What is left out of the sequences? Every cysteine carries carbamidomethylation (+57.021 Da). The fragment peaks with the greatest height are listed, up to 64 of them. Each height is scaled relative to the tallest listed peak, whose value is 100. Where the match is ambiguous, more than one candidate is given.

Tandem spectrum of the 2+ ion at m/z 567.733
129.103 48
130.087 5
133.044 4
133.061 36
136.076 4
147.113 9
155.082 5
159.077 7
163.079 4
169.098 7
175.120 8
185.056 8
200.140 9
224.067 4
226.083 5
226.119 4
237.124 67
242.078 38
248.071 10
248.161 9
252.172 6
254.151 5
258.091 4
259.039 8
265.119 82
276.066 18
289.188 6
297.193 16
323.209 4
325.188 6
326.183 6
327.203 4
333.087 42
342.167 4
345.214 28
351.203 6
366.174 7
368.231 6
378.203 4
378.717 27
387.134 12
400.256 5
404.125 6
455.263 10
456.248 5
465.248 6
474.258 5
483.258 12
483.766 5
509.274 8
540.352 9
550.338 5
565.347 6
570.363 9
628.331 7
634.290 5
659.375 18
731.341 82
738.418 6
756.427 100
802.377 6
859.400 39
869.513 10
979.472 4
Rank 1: DCGAPCEPTK - 99%
Mods: only the fixed ones; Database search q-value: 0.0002; From protein: Frizzled-1 (FZD1, Q9UP38); Neutral mass: 1133.451 Da
Fragment matches: [(129.103, "y(1)-H2O"), (130.087, "y(1)-NH3"), (133.044, "immonium C(cam)"), (147.113, "y(1)"), (226.119, "internal-GAP"), (248.071, "a(2)"), (248.161, "y(2)"), (276.066, "b(2)"), (327.203, "y(3)-H2O"), (333.087, "b(3)"), (345.214, "y(3)"), (366.174, "y(6) 2+"), (387.134, "internal-PCE"), (404.125, "b(4)"), (456.248, "y(4)-H2O"), (474.258, "y(4)"), (634.290, "y(5)"), (731.341, "y(6)"), (802.377, "y(7)"), (859.400, "y(8)")]

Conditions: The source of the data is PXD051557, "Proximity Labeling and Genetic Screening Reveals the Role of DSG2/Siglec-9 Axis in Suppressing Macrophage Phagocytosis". The sample under study is from Homo sapiens. Conditions of this sample: strain: A375 melanoma cell line; material: cells; extract: streptavidin enrichment of biotinylated proteins. Protein cleavage by trypsin. Instrument used: Q Exactive. Fragmentation used: HCD.